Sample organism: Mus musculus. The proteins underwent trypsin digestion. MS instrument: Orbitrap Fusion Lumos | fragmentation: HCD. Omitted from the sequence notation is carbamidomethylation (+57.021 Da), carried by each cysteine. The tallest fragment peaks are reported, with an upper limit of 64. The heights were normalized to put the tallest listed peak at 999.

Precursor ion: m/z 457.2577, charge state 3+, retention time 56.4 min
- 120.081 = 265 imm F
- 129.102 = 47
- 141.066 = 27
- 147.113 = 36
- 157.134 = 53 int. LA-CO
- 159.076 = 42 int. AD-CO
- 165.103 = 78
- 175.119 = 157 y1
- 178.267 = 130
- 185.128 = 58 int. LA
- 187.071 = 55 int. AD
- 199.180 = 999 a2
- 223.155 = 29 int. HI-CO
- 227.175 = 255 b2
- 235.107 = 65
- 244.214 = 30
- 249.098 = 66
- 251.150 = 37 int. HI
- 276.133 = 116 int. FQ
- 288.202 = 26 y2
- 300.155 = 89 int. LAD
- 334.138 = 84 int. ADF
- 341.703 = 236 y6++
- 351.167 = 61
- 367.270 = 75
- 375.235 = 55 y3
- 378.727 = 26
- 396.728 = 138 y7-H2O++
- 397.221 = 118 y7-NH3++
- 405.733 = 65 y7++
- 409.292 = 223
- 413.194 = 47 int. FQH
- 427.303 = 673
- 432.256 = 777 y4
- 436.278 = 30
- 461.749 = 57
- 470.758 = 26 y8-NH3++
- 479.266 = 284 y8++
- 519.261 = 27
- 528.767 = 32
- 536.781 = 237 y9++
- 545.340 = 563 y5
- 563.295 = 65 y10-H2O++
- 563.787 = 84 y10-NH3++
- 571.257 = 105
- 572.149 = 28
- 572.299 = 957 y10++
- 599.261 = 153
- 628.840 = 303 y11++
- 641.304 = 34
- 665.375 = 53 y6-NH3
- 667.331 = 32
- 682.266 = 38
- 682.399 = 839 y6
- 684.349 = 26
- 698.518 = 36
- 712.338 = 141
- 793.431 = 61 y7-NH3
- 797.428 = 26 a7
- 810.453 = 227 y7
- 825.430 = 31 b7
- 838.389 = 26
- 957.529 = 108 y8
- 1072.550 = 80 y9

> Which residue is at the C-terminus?
Arginine [R].

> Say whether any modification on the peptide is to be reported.
No modification to report.

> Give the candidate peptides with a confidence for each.
#1 LLADFQHIGSIR: 99%

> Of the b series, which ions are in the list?
b2 and b7.

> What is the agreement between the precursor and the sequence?
We calculate m/z 457.2577, so the error is -0.1 ppm.

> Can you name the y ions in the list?
y1, y2, y3, y4, y5, y6, y7, y8, y9, y10 and y11.